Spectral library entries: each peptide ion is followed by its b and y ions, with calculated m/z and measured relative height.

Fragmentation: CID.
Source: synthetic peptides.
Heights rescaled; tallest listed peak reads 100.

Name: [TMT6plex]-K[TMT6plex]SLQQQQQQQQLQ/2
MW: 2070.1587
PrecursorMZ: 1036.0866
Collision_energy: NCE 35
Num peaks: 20
586.364 2 b6 2+
587.428 7 b1
650.393 2 b7 2+
674.460 2 b2
714.422 9 b8 2+
772.395 1 y6
778.451 17 b9 2+
787.544 8 b3
842.481 44 b10 2+
900.453 1 y7
906.510 100 b11 2+
915.603 14 b4
963.052 77 b12 2+
1028.512 1 y8
1043.661 7 b5
1171.720 12 b6
1299.779 11 b7
1427.837 11 b8
1555.896 10 b9
1683.954 4 b10

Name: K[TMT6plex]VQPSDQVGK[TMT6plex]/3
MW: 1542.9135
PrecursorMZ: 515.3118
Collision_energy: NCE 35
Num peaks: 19
293.200 3 b3 2+
330.716 2 y4 2+
376.276 7 y1
385.242 1 b5 2+
388.229 2 y5 2+
433.297 48 y2
442.756 4 b6 2+
457.334 4 b2
480.272 21 y7 2+
506.785 46 b7 2+
532.366 10 y3
544.301 2 y8 2+
556.319 100 b8 2+
584.830 5 b9 2+
585.392 18 b3
660.424 2 y4
769.477 1 b5
884.504 2 b6
959.536 1 y7

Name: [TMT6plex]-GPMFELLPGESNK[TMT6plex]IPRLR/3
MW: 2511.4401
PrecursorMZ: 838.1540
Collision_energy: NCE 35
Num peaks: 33
287.192 9 b1
288.203 6 y2
506.353 12 y6 2+
515.285 12 b3
541.357 15 y4
563.375 6 y7 2+
606.891 79 y8 2+
654.441 9 y5
662.353 21 b4
671.412 3 y9 2+
699.923 6 y10 2+
748.449 100 y11 2+
791.396 94 b5
804.991 18 y12 2+
861.533 58 y13 2+
904.480 67 b6
926.054 15 y14 2+
930.010 45 b13 2+
986.553 24 b14 2+
999.589 18 y15 2+
1017.564 88 b7
1035.079 12 b15 2+
1065.109 6 y16 2+
1113.635 58 y17 2+
1114.617 61 b8
1125.742 3 y7
1169.672 73 b17 2+
1171.638 33 b9
1212.774 6 y8
1300.681 24 b10
1341.816 3 y9
1495.891 6 y11
1501.756 3 b12

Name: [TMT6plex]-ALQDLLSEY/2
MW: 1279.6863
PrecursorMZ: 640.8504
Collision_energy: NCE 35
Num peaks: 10
311.124 9 y2
398.156 36 y3
511.240 11 y4
542.350 40 b3
624.324 11 y5
657.377 7 b4
770.461 38 b5
883.545 100 b6
970.577 29 b7
1099.620 11 b8

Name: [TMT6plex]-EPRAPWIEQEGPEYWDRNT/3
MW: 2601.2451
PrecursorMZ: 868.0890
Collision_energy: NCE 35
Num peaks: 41
306.687 5 b3 2+
342.206 2 b4 2+
359.213 27 b1
390.210 25 y3
456.266 1 b2
483.772 9 b6 2+
505.237 4 y4
540.314 9 b7 2+
540.741 8 y8 2+
569.252 1 y9 2+
604.835 52 b8 2+
612.367 4 b3
668.864 21 b9 2+
683.404 4 b4
691.316 12 y5
733.385 47 b10 2+
761.896 38 b11 2+
780.457 1 b5
810.423 6 b12 2+
854.379 20 y6
874.944 35 b13 2+
956.476 26 b14 2+
966.536 7 b6
983.422 3 y7
1049.515 12 b15 2+
1074.001 1 y17 2+
1079.620 8 b7
1080.474 23 y8
1107.029 100 b16 2+
1122.527 94 y18 2+
1137.496 49 y9
1185.079 2 b17 2+
1208.662 9 b8
1266.539 9 y10
1336.721 3 b9
1394.597 8 y11
1465.764 5 b10
1522.785 3 b11
1523.640 7 y12
1636.724 1 y13
1919.856 2 y15